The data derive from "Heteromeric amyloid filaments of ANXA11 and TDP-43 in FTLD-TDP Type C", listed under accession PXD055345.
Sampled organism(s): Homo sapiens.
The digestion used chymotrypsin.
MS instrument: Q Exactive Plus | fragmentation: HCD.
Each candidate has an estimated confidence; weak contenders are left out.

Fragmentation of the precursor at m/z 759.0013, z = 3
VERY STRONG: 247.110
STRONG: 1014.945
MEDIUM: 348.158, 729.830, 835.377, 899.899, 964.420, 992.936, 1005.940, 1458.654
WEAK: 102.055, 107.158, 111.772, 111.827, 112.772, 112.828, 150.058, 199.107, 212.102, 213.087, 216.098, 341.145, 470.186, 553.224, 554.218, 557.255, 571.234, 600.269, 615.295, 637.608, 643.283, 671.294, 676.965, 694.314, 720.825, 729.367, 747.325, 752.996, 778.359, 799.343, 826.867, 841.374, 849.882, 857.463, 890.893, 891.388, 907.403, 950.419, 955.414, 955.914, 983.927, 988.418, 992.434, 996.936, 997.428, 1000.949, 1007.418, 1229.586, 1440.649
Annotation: immonium E = 102.055, y1 = 150.058, int. TP = 199.107, int. PN = 212.102, int. DP = 213.087, b2 = 216.098, y2 = 247.110, int. PNE = 341.145, y3 = 348.158, int. PNEE = 470.186, int. PNEET = 571.234, b10^2 = 615.295, b13-H2O^2 = 720.825, b6 = 729.367, b13^2 = 729.830, p-H2O^3 = 752.996, b14^2 = 778.359, b15-NH3^2 = 826.867, b15^2 = 835.377, b7 = 857.463, b16-H2O^2 = 890.893, b16-NH3^2 = 891.388, b16^2 = 899.899, y16-NH3^2 = 907.403, b17-H2O^2 = 955.414, b17-NH3^2 = 955.914, b17^2 = 964.420, b18-H2O^2 = 1005.940, b18^2 = 1014.945, b10 = 1229.586, b13-H2O = 1440.649, b13 = 1458.654
Leading candidate: SQDNRKKEQDGGDPNEETPM
Estimated confidence: 99%
Formula: C89H143N29O39S
Calculated mass: 2273.9819 Da
Backbone bonds with an ion: 11 of 19
Organism: Homo sapiens
Neutral mass: 2273.982 Da
Stretches of unproven order: S1-Q2, D3-K6, E8-D10, G11-D13